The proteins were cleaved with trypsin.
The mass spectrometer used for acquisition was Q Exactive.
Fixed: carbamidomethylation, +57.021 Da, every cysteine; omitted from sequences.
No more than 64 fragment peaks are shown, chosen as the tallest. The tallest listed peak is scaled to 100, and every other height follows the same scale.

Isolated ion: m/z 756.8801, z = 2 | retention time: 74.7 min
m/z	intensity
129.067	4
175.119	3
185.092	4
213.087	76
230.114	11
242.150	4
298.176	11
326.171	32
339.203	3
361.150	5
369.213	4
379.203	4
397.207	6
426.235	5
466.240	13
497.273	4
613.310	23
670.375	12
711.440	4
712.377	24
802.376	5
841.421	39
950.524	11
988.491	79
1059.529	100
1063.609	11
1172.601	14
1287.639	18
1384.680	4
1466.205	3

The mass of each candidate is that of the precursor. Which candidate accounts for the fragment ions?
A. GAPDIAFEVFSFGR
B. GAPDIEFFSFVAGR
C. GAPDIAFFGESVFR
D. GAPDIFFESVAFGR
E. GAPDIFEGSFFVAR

The answer is A.

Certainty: confident, 99%
Peak identities: [(1059.529, "y_9"), (988.491, "y_8"), (213.087, "internal PD"), (841.421, "y_7"), (326.171, "internal PDI"), (712.377, "y_6"), (613.310, "y_5"), (1287.639, "y_11"), (1172.601, "y_10"), (466.240, "y_4"), (397.207, "internal APDI"), (1384.680, "y_12"), (185.092, "internal PD-28"), (129.067, "b_2"), (175.119, "y_1")]